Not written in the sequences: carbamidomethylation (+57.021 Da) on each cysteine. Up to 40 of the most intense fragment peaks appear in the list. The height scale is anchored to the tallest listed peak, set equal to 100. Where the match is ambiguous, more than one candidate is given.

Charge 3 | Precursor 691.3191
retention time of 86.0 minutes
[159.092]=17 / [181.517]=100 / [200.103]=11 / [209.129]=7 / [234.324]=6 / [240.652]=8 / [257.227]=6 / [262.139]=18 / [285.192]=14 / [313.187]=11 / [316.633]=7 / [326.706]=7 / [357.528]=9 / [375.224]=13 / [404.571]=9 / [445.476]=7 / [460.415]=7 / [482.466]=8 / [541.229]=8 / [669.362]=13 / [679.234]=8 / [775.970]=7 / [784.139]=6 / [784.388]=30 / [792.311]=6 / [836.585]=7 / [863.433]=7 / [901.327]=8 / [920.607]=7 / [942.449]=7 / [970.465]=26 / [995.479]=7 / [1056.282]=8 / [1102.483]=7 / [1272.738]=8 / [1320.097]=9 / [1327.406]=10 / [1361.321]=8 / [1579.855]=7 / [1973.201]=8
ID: AAGILDSAENCWDFFIDK
Est. probability: 0.90
Modifications: only the fixed ones
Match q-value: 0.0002
Neutral mass: 2070.935 Da
Matched peaks:
159.092  imm W
200.103  b3
262.139  y2
285.192  a4
313.187  b4
375.224  y3
669.362  y5
784.388  y6
942.449  b10
970.465  y7
1102.483  b11

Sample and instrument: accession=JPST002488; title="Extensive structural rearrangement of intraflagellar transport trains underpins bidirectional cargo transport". Derived from Chlamydomonas reinhardtii. Experimental condition: strain: CC-4422 (dhc1b-3, mt+); genotype: dhc1b-3 temperature-sensitive dynein-2 heavy chain mutant; material: cilia; treatment: 34 °C for 10 hours, in situ DSSO cross-linking; medium: Tris-acetate-phosphate (TAP); extract: DSSO cross-linked peptides, size exclusion chromatography fraction; fraction: SEC C4. The protease here was trypsin. Spectra were acquired on Orbitrap Eclipse.